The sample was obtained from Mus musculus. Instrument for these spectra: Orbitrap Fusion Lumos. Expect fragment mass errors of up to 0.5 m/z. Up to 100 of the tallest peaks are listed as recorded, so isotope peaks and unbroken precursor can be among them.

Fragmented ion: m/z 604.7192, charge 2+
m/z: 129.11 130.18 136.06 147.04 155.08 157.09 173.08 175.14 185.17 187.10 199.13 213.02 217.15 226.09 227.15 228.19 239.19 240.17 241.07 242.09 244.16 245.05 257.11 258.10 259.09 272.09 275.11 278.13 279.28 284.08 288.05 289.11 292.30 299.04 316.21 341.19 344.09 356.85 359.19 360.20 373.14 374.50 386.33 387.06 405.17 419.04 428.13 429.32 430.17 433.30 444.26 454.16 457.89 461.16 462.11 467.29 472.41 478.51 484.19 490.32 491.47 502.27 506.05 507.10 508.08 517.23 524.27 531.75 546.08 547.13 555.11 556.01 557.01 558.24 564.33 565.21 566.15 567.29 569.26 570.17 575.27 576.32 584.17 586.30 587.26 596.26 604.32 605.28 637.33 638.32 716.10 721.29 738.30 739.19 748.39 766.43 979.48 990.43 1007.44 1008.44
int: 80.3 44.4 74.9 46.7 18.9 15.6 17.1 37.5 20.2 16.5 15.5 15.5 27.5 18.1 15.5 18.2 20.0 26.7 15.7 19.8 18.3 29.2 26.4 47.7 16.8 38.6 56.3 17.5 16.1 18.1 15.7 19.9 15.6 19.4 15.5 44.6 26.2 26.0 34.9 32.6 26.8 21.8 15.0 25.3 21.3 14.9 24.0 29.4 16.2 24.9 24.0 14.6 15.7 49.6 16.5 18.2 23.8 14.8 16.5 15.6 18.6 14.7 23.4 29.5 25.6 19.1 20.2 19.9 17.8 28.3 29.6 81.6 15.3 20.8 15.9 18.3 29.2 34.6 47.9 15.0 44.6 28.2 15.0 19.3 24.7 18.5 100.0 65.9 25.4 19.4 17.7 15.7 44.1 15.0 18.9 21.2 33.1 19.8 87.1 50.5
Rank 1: MS(ph)GDYNGEQK, highly likely
PTMs: phosphorylation on S2 | Elemental formula: C45H70N13O22PS | Intensity explained: 22% | Species: Mus musculus | Neutral mass: 1207.424 Da
Fragment ions: 556.01 [precursor-H3PO4++], 136.06 [imm. Y], 275.11 [y2+], 461.16 [y4+], 258.10 [b3-H3PO4+], 147.04 [y1+], 575.27 [y5+], 738.30 [y6+], 373.14 [b4-H3PO4+], 257.11 [y2-H2O+], 558.24 [y5-NH3+], 299.04 [b2+], 462.11 [y4+ M+1], 721.29 [y6-NH3+], 288.05 [y5++], 739.19 [y6+ M+1]